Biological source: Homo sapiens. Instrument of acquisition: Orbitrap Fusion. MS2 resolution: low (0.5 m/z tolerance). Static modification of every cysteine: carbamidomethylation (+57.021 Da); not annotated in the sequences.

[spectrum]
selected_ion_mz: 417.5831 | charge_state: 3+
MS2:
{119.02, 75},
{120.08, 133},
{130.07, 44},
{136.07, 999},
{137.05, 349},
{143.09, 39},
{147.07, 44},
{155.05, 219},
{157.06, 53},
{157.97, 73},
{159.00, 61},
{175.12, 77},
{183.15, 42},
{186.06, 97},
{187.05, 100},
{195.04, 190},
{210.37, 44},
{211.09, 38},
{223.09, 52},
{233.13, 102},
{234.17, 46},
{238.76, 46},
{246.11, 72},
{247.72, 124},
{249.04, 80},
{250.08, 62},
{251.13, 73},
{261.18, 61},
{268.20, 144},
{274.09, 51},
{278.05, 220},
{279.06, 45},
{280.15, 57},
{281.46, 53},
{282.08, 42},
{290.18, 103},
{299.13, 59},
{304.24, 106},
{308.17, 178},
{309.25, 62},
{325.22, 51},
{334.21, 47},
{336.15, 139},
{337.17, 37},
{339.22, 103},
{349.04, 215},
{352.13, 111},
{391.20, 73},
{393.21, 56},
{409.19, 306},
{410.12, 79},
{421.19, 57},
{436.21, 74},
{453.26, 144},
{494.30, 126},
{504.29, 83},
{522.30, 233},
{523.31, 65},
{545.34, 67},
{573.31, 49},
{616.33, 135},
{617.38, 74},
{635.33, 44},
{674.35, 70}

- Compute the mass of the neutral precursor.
  1249.727 Da, the result of (m/z minus 1.00728) times 3.

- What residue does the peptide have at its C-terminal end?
  Lysine (K).

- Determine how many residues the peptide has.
  It contains 11 residues.

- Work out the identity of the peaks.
  155.05 y1 +K[Label:13C(6)15N(2)], 268.20 y2 +L, 339.22 y3 +A, 453.26 y4 +N, 616.33 y5 +Y, 352.13 b3 +TIH, 409.19 b4 +G, 522.30 b5 +L, 635.33 b6 +I, 251.13 y2-NH3, 436.21 y4-NH3, 334.21 b3-H2O, 504.29 b5-H2O, 187.05 a2, 136.07 immonium Y, 410.12 b4 13C, 523.31 b5 13C

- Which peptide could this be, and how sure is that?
  TIHGLIYNALK[Label:13C(6)15N(2)], probability 99%